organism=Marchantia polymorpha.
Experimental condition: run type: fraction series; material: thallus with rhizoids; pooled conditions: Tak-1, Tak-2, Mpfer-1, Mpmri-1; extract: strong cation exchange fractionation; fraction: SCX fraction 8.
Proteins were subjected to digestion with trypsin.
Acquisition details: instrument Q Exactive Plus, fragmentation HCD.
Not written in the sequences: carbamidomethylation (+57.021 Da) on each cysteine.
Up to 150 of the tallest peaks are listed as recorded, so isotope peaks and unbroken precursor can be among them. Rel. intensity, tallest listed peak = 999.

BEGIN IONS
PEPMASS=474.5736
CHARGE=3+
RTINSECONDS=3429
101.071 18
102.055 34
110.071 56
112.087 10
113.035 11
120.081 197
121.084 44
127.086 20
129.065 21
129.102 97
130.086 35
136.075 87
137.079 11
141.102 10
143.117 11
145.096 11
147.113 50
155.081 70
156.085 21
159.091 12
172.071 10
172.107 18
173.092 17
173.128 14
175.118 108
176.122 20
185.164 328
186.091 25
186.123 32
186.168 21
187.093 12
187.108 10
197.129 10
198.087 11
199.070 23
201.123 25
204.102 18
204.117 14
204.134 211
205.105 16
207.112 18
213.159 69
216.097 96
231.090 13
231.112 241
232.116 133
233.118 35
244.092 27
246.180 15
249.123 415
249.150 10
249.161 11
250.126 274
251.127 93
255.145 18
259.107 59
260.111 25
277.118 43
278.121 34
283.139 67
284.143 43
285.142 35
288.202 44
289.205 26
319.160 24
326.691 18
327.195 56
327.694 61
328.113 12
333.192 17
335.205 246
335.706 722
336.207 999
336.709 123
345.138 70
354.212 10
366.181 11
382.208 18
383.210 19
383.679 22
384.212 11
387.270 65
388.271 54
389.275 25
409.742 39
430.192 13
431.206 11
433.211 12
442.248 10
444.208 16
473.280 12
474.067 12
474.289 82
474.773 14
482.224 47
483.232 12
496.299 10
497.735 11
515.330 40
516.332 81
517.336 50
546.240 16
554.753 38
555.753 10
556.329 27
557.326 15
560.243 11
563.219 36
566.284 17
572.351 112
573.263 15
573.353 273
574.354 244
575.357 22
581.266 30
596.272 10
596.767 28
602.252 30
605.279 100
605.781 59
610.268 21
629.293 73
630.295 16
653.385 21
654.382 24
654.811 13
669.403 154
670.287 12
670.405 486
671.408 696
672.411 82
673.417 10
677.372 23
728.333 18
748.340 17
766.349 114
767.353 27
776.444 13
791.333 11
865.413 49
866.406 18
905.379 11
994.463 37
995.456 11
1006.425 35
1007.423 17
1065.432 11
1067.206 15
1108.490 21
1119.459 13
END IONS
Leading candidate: LVTNEVHFYDGK
Reliability: 99%
Monoisotopic mass: 1420.6987 Da
Backbone bonds with an ion: 11 of 11
Protein: Eukaryotic translation initiation factor 2A (Mp_4g10950, A0AAF6B8M8)
Protein positions: 141-152
Protein's organism: Marchantia polymorpha
Precursor neutral mass: 1420.699 Da
Order not shown by the fragments: none
Peaks accounted for: Imm-E at 102.055; Imm-H at 110.071; Imm-F at 120.081; Imm-F 13C at 121.084; y1-H2O at 129.102; y1-NH3 at 130.086; Imm-Y at 136.075; Imm-Y 13C at 137.079; y1 at 147.113; a2 at 185.164; y2-H2O at 186.123; a2 13C at 186.168; y2-NH3 at 187.108; y2 at 204.134; b2 at 213.159; y3 at 319.160; int TNE at 345.138; y6(2+) at 383.679; y7(2+) at 433.211; int VTNE at 444.208; y4 at 482.224; y4 13C at 483.232; y8(2+) at 497.735; y9-NH3(2+) at 546.240; y9(2+) at 554.753; y10-H2O(2+) at 596.272; y10-NH3(2+) at 596.767; y10(2+) at 605.279; y10(2+) 13C at 605.781; y5 at 629.293; y5 13C at 630.295; y11(2+) at 654.811; y6-H2O at 748.340; y6 at 766.349; y6 13C at 767.353; y7 at 865.413; y8 at 994.463
Further peaks fit a co-eluting peptide: EFPGQVLR, 2+, precursor 473.26. Ions: y1 at 175.118; b2 at 277.118; y2 at 288.202; y3 at 387.270; y4 at 515.330; y5 at 572.351; y6 at 669.403